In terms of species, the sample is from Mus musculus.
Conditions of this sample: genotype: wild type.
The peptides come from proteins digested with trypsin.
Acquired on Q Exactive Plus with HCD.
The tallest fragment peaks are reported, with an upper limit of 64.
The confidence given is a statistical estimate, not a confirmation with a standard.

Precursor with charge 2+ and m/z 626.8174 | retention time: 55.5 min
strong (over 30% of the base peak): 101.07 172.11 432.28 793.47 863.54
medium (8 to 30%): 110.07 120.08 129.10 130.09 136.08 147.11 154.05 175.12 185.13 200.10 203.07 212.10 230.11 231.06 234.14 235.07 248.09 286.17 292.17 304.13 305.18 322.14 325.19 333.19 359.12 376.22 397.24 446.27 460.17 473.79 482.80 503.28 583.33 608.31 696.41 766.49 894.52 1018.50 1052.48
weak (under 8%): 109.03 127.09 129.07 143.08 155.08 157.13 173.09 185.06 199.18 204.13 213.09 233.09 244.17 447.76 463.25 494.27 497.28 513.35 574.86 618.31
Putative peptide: DDQTPLHISAR (99%)
Mods: none
Elemental formula: C52H85N17O19
Calculated mass: 1251.6208 Da
Precursor error: -0.4 ppm
Matched intensity: 40%
Bond coverage: 8 of 10
Protein: Ankyrin-3 (Ank3, G5E8K5)
Position in protein: 481-491
Matched peaks: 175.12 -> y1 +R, 333.19 -> y3 +SA, 446.27 -> y4 +I, 583.33 -> y5 +H, 292.17 -> y5++, 696.41 -> y6 +L, 793.47 -> y7 +P, 397.24 -> y7++, 894.52 -> y8 +T, 447.76 -> y8++, 231.06 -> b2 +DD, 359.12 -> b3 +Q, 460.17 -> b4 +T, 503.28 -> y9-NH3++, 203.07 -> a2, 618.31 -> precursor-NH3++, 101.07 -> Imm-Q, 110.07 -> Imm-H